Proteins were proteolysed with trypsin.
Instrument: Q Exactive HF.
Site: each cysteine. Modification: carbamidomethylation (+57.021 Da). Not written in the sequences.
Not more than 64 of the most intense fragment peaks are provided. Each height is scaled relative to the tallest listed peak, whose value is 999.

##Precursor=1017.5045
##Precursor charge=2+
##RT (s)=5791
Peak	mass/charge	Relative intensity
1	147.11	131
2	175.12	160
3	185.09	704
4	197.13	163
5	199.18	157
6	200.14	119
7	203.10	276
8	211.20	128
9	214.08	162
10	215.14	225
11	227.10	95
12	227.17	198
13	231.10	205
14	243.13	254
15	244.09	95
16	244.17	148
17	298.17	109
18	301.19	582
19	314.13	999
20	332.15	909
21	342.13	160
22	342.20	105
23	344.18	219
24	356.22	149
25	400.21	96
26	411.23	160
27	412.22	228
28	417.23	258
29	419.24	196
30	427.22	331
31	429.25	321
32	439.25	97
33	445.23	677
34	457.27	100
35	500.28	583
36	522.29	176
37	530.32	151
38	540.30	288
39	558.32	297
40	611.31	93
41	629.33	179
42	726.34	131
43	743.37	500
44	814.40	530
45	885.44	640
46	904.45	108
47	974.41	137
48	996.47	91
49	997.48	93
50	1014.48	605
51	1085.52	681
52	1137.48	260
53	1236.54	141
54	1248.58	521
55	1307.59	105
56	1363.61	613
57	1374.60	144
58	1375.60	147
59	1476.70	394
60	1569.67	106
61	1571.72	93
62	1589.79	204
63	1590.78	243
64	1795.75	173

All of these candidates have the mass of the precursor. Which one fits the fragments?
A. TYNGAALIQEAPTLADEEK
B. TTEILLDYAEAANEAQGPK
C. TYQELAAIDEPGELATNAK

Best fit: B
Match counts for b and y ions: 2 for A, 19 for B and 3 for C.

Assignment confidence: 0.99
Ion assignments: 147.11 = y(1), 185.09 = b(2)-H2O, 199.18 = internal IL-CO, 203.10 = b(2), 215.14 = internal EI-CO, 227.17 = internal IL, 231.10 = internal TE, 243.13 = internal EI, 244.09 = internal NE, 244.17 = y(2), 301.19 = y(3), 314.13 = b(3)-H2O, 332.15 = b(3), 342.20 = internal LLD, 344.18 = internal TEI, 356.22 = internal EIL, 412.22 = y(4)-NH3, 417.23 = a(4), 427.22 = b(4)-H2O, 429.25 = y(4), 445.23 = b(4), 457.27 = internal TEIL, 500.28 = y(5), 530.32 = a(5), 540.30 = b(5)-H2O, 558.32 = b(5), 611.31 = y(6)-H2O, 629.33 = y(6), 726.34 = y(7)-NH3, 743.37 = y(7), 814.40 = y(8), 885.44 = y(9), 996.47 = y(10)-H2O, 997.48 = y(10)-H2O 13C, 1014.48 = y(10), 1085.52 = y(11), 1248.58 = y(12), 1363.61 = y(13), 1476.70 = y(14), 1589.79 = y(15)